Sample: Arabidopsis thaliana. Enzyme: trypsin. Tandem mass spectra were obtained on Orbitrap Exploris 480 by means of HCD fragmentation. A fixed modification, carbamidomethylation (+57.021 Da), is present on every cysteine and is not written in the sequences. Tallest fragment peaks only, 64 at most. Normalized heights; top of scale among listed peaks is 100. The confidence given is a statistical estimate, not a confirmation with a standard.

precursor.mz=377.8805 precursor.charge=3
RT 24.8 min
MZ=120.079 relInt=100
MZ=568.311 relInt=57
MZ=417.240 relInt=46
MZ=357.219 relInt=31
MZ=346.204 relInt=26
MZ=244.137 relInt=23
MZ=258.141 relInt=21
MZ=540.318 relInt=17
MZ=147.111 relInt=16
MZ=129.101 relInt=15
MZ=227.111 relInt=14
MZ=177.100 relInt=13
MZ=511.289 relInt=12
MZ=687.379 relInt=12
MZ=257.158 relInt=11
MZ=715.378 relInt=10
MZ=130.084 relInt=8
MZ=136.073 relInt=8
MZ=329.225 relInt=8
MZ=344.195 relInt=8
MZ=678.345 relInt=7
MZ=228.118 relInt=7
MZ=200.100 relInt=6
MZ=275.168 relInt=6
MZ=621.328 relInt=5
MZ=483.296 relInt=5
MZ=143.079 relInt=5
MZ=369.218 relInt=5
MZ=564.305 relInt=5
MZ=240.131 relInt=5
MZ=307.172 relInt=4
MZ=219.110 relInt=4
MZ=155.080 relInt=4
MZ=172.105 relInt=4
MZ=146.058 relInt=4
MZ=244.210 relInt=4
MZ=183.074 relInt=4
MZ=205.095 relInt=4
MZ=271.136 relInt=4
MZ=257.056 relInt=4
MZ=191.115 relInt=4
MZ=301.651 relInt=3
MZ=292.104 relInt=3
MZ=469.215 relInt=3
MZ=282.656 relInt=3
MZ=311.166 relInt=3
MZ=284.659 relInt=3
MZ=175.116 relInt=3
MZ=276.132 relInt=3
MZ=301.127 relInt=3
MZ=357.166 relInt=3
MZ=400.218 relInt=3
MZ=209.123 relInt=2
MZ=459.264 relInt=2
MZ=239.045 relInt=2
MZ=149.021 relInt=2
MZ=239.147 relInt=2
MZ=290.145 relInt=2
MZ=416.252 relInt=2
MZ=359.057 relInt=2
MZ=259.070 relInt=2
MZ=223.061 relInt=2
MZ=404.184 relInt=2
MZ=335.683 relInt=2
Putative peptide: SRLPGGFAAQK [99%]
Molecular formula: C50H82N16O14; Error: +0.0 ppm; Share of listed intensity explained: 85%; Backbone bonds with an ion: 9 of 10; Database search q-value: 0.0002; Residues whose order the peaks leave open: S1-R2
Fragment ions:
MZ=120.079 relInt=100 label=immonium F
MZ=568.311 relInt=57 label=b6
MZ=417.240 relInt=46 label=y4
MZ=357.219 relInt=31 label=b3
MZ=346.204 relInt=26 label=y3
MZ=244.137 relInt=23 label=b2
MZ=258.141 relInt=21 label=y2-NH3
MZ=540.318 relInt=17 label=a6
MZ=147.111 relInt=16 label=y1
MZ=129.101 relInt=15 label=y1-H2O
MZ=227.111 relInt=14 label=b2-NH3
MZ=177.100 relInt=13 label=int. GF-CO
MZ=511.289 relInt=12 label=b5
MZ=687.379 relInt=12 label=a7
MZ=257.158 relInt=11 label=y2-H2O
MZ=715.378 relInt=10 label=b7
MZ=130.084 relInt=8 label=y1-NH3
MZ=136.073 relInt=8 label=?
MZ=329.225 relInt=8 label=a3
MZ=344.195 relInt=8 label=?
MZ=678.345 relInt=7 label=y7
MZ=228.118 relInt=7 label=?
MZ=200.100 relInt=6 label=int. AQ
MZ=275.168 relInt=6 label=y2
MZ=621.328 relInt=5 label=y6
MZ=483.296 relInt=5 label=a5
MZ=143.079 relInt=5 label=int. AA
MZ=369.218 relInt=5 label=?
MZ=564.305 relInt=5 label=y5
MZ=240.131 relInt=5 label=?
MZ=307.172 relInt=4 label=?
MZ=219.110 relInt=4 label=int. FA
MZ=155.080 relInt=4 label=int. PG
MZ=172.105 relInt=4 label=int. AQ-CO
MZ=146.058 relInt=4 label=?
MZ=244.210 relInt=4 label=?
MZ=183.074 relInt=4 label=?
MZ=205.095 relInt=4 label=int. GF
MZ=271.136 relInt=4 label=int. AAQ
MZ=257.056 relInt=4 label=?
MZ=191.115 relInt=4 label=int. FA-CO
MZ=301.651 relInt=3 label=?
MZ=292.104 relInt=3 label=?
MZ=469.215 relInt=3 label=?
MZ=282.656 relInt=3 label=y5^2+
MZ=311.166 relInt=3 label=y6^2+
MZ=284.659 relInt=3 label=b6^2+
MZ=175.116 relInt=3 label=?
MZ=276.132 relInt=3 label=int. GFA
MZ=301.127 relInt=3 label=?
MZ=357.166 relInt=3 label=?
MZ=400.218 relInt=3 label=y4-NH3
MZ=209.123 relInt=2 label=y4^2+
MZ=459.264 relInt=2 label=?
MZ=239.045 relInt=2 label=?
MZ=149.021 relInt=2 label=?
MZ=239.147 relInt=2 label=?
MZ=290.145 relInt=2 label=int. FAA
MZ=416.252 relInt=2 label=?
MZ=359.057 relInt=2 label=?
MZ=259.070 relInt=2 label=?
MZ=223.061 relInt=2 label=?
MZ=404.184 relInt=2 label=?
MZ=335.683 relInt=2 label=?